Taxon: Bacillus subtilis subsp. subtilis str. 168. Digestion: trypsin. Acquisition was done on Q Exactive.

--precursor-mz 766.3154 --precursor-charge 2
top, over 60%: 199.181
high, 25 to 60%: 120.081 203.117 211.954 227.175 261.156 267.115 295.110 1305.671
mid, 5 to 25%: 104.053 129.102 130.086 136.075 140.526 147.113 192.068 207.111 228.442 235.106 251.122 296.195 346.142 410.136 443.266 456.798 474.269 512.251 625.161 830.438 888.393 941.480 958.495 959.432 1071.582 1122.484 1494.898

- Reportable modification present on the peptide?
  Yes, as follows: oxidation on M1.

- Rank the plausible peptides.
  M[Oxidation]FDYAFDNFSMK 0.99

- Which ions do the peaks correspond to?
  M immonium at 104.053 | F immonium at 120.081 | y1-18 at 129.102 | y1-17 at 130.086 | Y immonium at 136.075 | y1 at 147.113 | a2 at 267.115 | b2 at 295.110 | b3 at 410.136 | y4 at 512.251 | y7 at 888.393 | y8 at 959.432 | y9 at 1122.484

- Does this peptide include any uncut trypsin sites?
  No missed cleavages.